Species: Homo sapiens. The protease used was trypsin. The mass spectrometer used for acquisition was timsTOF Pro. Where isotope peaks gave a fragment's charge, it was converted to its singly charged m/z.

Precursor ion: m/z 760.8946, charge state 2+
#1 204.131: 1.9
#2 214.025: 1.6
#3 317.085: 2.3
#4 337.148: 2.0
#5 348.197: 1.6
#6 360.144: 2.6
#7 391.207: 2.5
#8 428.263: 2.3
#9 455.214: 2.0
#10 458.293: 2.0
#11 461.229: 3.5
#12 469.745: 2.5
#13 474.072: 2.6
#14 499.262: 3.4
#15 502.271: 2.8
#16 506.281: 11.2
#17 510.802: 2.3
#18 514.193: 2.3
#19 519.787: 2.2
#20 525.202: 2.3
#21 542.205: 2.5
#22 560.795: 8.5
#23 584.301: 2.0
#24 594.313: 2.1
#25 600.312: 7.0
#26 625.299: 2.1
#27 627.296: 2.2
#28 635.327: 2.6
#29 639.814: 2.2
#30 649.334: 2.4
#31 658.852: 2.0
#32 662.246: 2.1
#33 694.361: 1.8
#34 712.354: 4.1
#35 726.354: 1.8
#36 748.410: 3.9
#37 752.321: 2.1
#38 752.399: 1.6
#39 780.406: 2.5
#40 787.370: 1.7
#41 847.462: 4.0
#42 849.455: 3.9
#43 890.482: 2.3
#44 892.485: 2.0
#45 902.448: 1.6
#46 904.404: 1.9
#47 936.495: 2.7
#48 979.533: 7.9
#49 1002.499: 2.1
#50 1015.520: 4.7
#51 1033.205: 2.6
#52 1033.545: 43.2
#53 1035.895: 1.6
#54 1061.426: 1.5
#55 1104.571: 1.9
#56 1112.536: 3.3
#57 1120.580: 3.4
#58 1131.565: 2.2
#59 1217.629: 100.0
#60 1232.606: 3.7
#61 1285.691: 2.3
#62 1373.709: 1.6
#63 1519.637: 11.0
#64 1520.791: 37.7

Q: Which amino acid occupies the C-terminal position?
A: Arginine (R).

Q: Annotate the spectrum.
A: y4 506.28; y5 635.33; y6 748.41; y7 849.46; y8 936.50; y9 1033.55; y10 1120.58; y10²⁺ 560.80; y11 1217.63; y12²⁺ 658.85; y13 1373.71; b10 1015.52; y11-H2O²⁺ 600.31; p 1520.79

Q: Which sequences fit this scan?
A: FGVPSPSTLEPHPR
How sure: 99%
Competing matches: none

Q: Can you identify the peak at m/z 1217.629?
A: The ion y11 accounts for m/z 1217.629: the last 11 residues (PSPSTLEPHPR), charge 1+.

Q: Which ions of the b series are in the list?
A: b10.